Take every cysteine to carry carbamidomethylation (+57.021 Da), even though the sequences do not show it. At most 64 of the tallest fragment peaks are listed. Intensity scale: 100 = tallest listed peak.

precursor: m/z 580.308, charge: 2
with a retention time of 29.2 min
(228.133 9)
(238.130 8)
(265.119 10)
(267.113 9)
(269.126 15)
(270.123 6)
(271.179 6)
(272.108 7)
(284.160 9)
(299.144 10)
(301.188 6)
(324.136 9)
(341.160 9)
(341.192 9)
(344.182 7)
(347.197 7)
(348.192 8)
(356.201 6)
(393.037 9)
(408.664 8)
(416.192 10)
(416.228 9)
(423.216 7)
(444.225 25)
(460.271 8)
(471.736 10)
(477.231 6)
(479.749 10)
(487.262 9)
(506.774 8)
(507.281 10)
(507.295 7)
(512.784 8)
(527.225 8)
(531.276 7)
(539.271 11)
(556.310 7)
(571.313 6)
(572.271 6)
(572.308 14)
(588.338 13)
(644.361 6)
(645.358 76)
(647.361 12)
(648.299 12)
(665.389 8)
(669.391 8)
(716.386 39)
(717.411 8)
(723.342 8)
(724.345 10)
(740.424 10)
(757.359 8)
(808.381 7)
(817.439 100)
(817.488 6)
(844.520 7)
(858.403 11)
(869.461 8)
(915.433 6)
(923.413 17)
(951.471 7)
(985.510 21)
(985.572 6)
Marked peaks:
347.20,y3 +EAK
460.27,y4 +L
588.34,y6 +AG
645.36,y7 +G
716.39,y8 +A
817.44,y9 +T
444.23,b4
985.51,y10-H2O
416.23,a4
571.31,precursor-H2O^2
416.19,internal-GWTA
Match: VGWTAGAGLEAK
How sure: firm
Other candidates: none
PTMs: none; Molecular formula: C52H82N14O16; Share of listed intensity explained: 41%; Taxon: Brucella abortus; Residues whose order the peaks leave open: V1-W3, A7-G8, E10-K12

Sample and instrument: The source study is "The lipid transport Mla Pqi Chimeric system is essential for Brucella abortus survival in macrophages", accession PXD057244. In terms of species, the sample is from Brucella abortus. The study characterises Mpc, a lipid transport complex with homology to the Mla and Pqi systems, in Brucella abortus, looking at its roles in envelope stress tolerance, macrophage survival and outer membrane vesicle lipid composition. This proteomics dataset is a Strep-tag pull-down of MpcA from a strain carrying chromosomal MpcA-StrepTag, used to identify its interaction partners. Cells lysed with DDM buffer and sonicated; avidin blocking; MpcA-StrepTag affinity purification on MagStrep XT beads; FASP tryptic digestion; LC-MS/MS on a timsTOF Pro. Sample conditions: material: cell lysate; extract: Strep-tag affinity pull-down of MpcA (MagStrep XT beads). The proteins underwent trypsin digestion. Spectra were acquired on timsTOF Pro.